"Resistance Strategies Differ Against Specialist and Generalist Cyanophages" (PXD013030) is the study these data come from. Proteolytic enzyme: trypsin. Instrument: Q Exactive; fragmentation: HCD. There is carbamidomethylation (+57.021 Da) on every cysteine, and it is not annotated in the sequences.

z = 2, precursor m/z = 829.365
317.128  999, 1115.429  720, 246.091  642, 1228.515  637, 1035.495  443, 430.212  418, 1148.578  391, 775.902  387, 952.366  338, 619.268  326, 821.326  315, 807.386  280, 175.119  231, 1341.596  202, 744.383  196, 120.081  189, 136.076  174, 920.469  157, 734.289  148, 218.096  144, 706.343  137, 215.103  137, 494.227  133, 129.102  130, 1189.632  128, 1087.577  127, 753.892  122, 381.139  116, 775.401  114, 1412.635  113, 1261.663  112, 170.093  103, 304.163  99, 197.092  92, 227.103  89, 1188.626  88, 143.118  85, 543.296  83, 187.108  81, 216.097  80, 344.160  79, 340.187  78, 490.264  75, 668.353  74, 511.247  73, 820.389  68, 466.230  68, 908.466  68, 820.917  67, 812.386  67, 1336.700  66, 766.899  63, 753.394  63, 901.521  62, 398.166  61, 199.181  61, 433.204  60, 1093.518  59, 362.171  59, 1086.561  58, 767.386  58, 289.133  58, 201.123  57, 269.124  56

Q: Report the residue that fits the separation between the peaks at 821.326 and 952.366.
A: A gap of 131.040 fits methionine (M), residue mass 131.040.

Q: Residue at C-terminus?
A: Arginine (R).

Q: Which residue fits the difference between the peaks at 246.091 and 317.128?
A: The peaks are 71.037 apart, matching alanine (A) with residue mass 71.037.

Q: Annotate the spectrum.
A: 175.119 = y1, 304.163 = y2, 433.204 = y3, 619.268 = y5, 734.289 = y6, 821.326 = y7, 952.366 = y8, 1115.429 = y9, 1228.515 = y10, 1341.596 = y11, 1412.635 = y12, 246.091 = b2, 317.128 = b3, 430.212 = b4, 543.296 = b5, 218.096 = a2, 289.133 = a3, 136.076 = imm Y

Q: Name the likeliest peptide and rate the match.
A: NMAIIYMSN(deam)GEEER
Match confidence: 0.99
Alternatives: n/a

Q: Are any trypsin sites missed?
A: Missed cleavages: none.